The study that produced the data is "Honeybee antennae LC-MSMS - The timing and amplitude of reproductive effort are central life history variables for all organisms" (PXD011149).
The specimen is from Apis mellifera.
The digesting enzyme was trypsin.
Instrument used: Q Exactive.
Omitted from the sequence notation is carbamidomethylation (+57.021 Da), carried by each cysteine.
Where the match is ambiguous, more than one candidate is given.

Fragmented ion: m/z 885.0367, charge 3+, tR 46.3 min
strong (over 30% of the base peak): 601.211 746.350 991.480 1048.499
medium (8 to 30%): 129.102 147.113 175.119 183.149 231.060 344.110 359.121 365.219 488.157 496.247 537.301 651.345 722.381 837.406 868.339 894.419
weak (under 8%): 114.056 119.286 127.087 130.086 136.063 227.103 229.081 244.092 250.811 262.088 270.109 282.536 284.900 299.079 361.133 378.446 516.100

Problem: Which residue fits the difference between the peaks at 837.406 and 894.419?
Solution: The match is glycine (G): gap 57.013, residue mass 57.021.

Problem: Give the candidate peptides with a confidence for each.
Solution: [Acetyl]-ADDQEANNTCEDSLGPGDANTAFAK (0.99)

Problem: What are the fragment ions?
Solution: 114.056 (b1), 129.102 (y1-H2O), 130.086 (y1-NH3), 147.113 (y1), 229.081 (b2), 231.060 (int DD), 244.092 (int DQ), 270.109 (int PGD), 344.110 (b3), 359.121 (int DDQ), 365.219 (y3), 496.247 (y10(2+)), 537.301 (y5), 601.211 (b5), 651.345 (y6), 722.381 (y7), 837.406 (y8), 894.419 (y9), 991.480 (y10), 1048.499 (y11)

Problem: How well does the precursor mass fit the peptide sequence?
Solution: With a calculated m/z of 885.0367, the error comes to 0.0 ppm.

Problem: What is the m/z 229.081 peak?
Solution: The ion b2 gives the peak at m/z 229.081; it corresponds to the first 2 residues (AD), charge 1+.

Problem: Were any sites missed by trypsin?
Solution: None.